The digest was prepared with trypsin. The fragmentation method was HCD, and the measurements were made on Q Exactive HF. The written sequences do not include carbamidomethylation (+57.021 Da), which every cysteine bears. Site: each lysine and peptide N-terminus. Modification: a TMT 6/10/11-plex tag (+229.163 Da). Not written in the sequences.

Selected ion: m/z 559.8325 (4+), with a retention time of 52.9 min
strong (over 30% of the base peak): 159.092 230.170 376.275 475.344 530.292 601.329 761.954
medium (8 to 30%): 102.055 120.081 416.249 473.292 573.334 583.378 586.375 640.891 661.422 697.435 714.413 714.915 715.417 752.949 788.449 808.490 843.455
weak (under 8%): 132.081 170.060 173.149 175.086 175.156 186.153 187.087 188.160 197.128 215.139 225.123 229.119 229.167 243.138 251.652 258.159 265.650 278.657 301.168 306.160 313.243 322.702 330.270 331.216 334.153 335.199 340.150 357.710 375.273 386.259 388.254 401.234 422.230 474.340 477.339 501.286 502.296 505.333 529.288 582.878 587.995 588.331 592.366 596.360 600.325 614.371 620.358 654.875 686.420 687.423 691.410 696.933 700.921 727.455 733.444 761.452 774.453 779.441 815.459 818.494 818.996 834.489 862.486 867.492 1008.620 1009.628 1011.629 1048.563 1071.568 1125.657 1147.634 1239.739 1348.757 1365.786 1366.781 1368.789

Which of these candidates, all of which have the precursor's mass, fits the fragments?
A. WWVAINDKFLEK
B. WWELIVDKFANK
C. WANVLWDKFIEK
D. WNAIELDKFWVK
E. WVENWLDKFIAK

Selected: D, WNAIELDKFWVK. Matched b and y ions: 2 for A, 3 for B, 4 for C, 18 for D and 2 for E.

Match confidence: 99%
Peak identities:
  601.329 b3
  530.292 b2
  475.344 y2
  376.275 y1
  230.170 tag ion
  761.954 y8++
  159.092 W immonium
  715.417 internal ELDK
  583.378 y5++
  120.081 F immonium
  714.915 b8++
  697.435 y7++
  714.413 b4
  640.891 y6++
  573.334 a3
  661.422 y3
  843.455 b5
  788.449 b9++
  102.055 E immonium
  416.249 b1
  808.490 y4
  473.292 internal DK
  586.375 internal LDK
  752.949 y8-H2O++
  502.296 a2
  1071.568 b7
  818.996 y9++ iso1
  477.339 internal KF-CO
  322.702 y3-NH3++
  620.358 internal DKF
  686.420 a4
  334.153 internal FW
  306.160 internal FW-CO
  229.119 internal LD
  388.254 a1
  815.459 a5
  505.333 internal KF
  331.216 y3++
  779.441 b9-H2O++
  818.494 y9++
  691.410 internal KFW
  733.444 internal LDKF